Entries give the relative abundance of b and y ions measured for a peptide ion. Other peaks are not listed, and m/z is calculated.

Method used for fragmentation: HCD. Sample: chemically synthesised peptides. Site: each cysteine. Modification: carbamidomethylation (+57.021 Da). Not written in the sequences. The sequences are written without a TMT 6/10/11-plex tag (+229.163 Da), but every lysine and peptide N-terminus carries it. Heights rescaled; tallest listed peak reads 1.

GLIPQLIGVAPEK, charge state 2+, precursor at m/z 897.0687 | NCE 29
[
287.192 → 0.020 "b1"
376.276 → 0.090 "y1"
400.276 → 0.220 "b2"
513.360 → 1.000 "b3"
602.371 → 0.350 "y3"
640.892 → 0.070 "y10(2+)"
673.408 → 0.230 "y4"
697.434 → 0.020 "y11(2+)"
738.471 → 0.050 "b5"
772.477 → 0.030 "y5"
829.498 → 0.250 "y6"
851.555 → 0.110 "b6"
942.582 → 0.110 "y7"
964.639 → 0.150 "b7"
1021.661 → 0.040 "b8"
1055.666 → 0.040 "y8"
1120.729 → 0.100 "b9"
1183.725 → 0.010 "y9"
1191.766 → 0.120 "b10"
1280.778 → 0.570 "y10"
1393.862 → 0.030 "y11"
1417.862 → 0.020 "b12"
]

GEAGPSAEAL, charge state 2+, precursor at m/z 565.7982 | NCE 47
[
132.102 → 0.240 "y1"
203.139 → 0.110 "y2"
287.192 → 0.080 "b1"
416.234 → 0.340 "b2"
487.271 → 0.370 "b3"
544.293 → 1.000 "b4"
641.346 → 0.040 "b5"
728.378 → 0.300 "b6"
799.415 → 0.110 "b7"
928.457 → 0.040 "b8"
]

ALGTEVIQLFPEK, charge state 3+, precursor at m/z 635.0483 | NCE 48
[
301.207 → 0.160 "b1"
301.689 → 0.090 "y3(2+)"
376.276 → 0.380 "y1"
414.291 → 0.130 "b2"
471.313 → 0.130 "b3"
505.318 → 0.210 "y2"
572.361 → 0.190 "b4"
602.371 → 0.450 "y3"
701.403 → 1.000 "b5"
749.440 → 0.100 "y4"
800.472 → 0.520 "b6"
862.524 → 0.010 "y5"
913.556 → 0.090 "b7"
1041.614 → 0.030 "b8"
]

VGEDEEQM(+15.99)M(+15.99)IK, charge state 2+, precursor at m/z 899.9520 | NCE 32
[
329.239 → 0.600 "b1"
376.276 → 0.870 "y1"
386.260 → 0.130 "b2"
489.360 → 0.240 "y2"
515.303 → 0.340 "b3"
630.330 → 1.000 "b4"
636.395 → 0.130 "y3"
759.372 → 0.260 "b5"
888.415 → 0.380 "b6"
911.489 → 0.050 "y5"
1016.473 → 0.340 "b7"
1040.532 → 0.050 "y6"
1163.509 → 0.110 "b8"
1169.574 → 0.110 "y7"
1284.601 → 0.050 "y8"
1310.544 → 0.050 "b9"
1423.628 → 0.060 "b10"
1470.665 → 0.100 "y10"
]

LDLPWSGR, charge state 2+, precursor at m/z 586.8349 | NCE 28
[
175.119 → 0.180 "y1"
232.140 → 0.030 "y2"
319.172 → 0.030 "y3"
343.254 → 0.180 "b1"
458.281 → 1.000 "b2"
505.252 → 0.020 "y4"
571.365 → 0.330 "b3"
602.305 → 0.200 "y5"
668.418 → 0.030 "b4"
715.389 → 0.590 "y6"
830.416 → 0.100 "y7"
854.497 → 0.090 "b5"
941.529 → 0.050 "b6"
998.551 → 0.040 "b7"
]

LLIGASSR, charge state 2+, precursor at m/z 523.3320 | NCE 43
[
175.119 → 0.760 "y1"
262.151 → 0.110 "y2"
343.254 → 1.000 "b1"
349.183 → 0.080 "y3"
420.220 → 0.070 "y4"
456.338 → 0.970 "b2"
477.242 → 0.240 "y5"
569.422 → 0.310 "b3"
590.326 → 0.210 "y6"
626.444 → 0.620 "b4"
697.481 → 0.210 "b5"
703.410 → 0.280 "y7"
784.513 → 0.050 "b6"
]

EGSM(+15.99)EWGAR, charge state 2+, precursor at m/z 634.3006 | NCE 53
[
175.119 → 1.000 "y1"
246.156 → 0.100 "y2"
303.178 → 0.170 "y3"
359.213 → 0.350 "b1"
416.234 → 0.210 "b2"
455.198 → 0.150 "y8(2+)"
489.257 → 0.330 "y4"
503.266 → 0.380 "b3"
618.299 → 0.060 "y5"
650.302 → 0.010 "b4"
]

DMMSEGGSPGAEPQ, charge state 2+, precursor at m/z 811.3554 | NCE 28
[
147.076 → 0.120 "y1"
244.129 → 1.000 "y2"
345.197 → 0.010 "b1"
373.172 → 0.040 "y3"
476.238 → 0.010 "b2"
598.283 → 0.170 "y6"
607.278 → 0.040 "b3"
685.315 → 0.010 "y7"
694.310 → 0.020 "b4"
823.353 → 0.060 "b5"
880.374 → 0.020 "b6"
937.396 → 0.060 "b7"
1024.428 → 0.330 "b8"
1178.502 → 0.030 "b10"
1249.539 → 0.090 "b11"
1378.582 → 0.510 "b12"
]

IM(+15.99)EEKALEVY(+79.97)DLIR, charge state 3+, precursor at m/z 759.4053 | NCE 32
[
175.119 → 0.920 "y1"
288.203 → 0.190 "y2"
343.254 → 0.280 "b1"
401.287 → 1.000 "y3"
490.290 → 0.040 "b2"
516.314 → 0.030 "y4"
553.320 → 0.130 "b5(2+)"
588.839 → 0.210 "b6(2+)"
619.332 → 0.060 "b3"
645.381 → 0.320 "b7(2+)"
709.902 → 0.360 "b8(2+)"
748.375 → 0.110 "b4"
764.921 → 0.210 "y10(2+)"
829.442 → 0.110 "y11(2+)"
858.412 → 0.140 "y6"
880.951 → 0.050 "b10(2+)"
893.963 → 0.050 "y12(2+)"
938.464 → 0.640 "b11(2+)"
967.481 → 0.080 "y13(2+)"
987.455 → 0.060 "y7"
995.006 → 0.220 "b12(2+)"
1051.548 → 0.180 "b13(2+)"
1100.539 → 0.080 "y8"
1171.576 → 0.090 "y9"
]

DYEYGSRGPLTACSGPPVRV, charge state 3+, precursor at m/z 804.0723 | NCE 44
[
274.187 → 0.140 "y2"
345.197 → 1.000 "b1"
373.256 → 0.020 "y3"
470.309 → 0.100 "y4"
508.260 → 0.430 "b2"
550.764 → 0.130 "b7(2+)"
567.361 → 0.170 "y5"
579.275 → 0.110 "b8(2+)"
624.383 → 0.150 "y6"
627.801 → 0.020 "b9(2+)"
637.303 → 0.920 "b3"
684.343 → 0.200 "b10(2+)"
711.415 → 0.140 "y7"
734.867 → 0.260 "b11(2+)"
770.386 → 0.170 "b12(2+)"
800.366 → 0.230 "b4"
850.401 → 0.100 "b13(2+)"
857.388 → 0.250 "b5"
871.445 → 0.120 "y8"
887.457 → 0.040 "y17(2+)"
893.917 → 0.090 "b14(2+)"
922.428 → 0.170 "b15(2+)"
942.483 → 0.150 "y9"
1033.510 → 0.050 "y19(2+)"
1043.530 → 0.150 "y10"
1156.614 → 0.050 "y11"
1253.667 → 0.070 "y12"
1310.688 → 0.110 "y13"
]

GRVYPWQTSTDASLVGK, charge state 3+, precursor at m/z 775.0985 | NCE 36
[
222.150 → 0.030 "b2(2+)"
353.216 → 0.030 "b4(2+)"
376.276 → 0.550 "y1"
401.742 → 0.040 "b5(2+)"
433.297 → 1.000 "y2"
443.293 → 0.030 "b2"
494.782 → 0.060 "b6(2+)"
532.366 → 0.530 "y3"
542.361 → 0.050 "b3"
558.811 → 0.220 "b7(2+)"
604.340 → 0.060 "y10(2+)"
609.335 → 0.110 "b8(2+)"
645.450 → 0.170 "y4"
652.851 → 0.120 "b9(2+)"
703.375 → 0.110 "b10(2+)"
705.424 → 0.130 "b4"
732.482 → 0.280 "y5"
760.888 → 0.710 "b11(2+)"
796.407 → 0.270 "b12(2+)"
803.519 → 0.230 "y6"
839.923 → 0.300 "b13(2+)"
896.465 → 0.130 "b14(2+)"
918.546 → 0.140 "y7"
945.999 → 0.050 "b15(2+)"
988.557 → 0.070 "b6"
1019.593 → 0.110 "y8"
1106.625 → 0.090 "y9"
1116.615 → 0.060 "b7"
1207.673 → 0.100 "y10"
1335.732 → 0.040 "y11"
1520.770 → 0.050 "b11"
]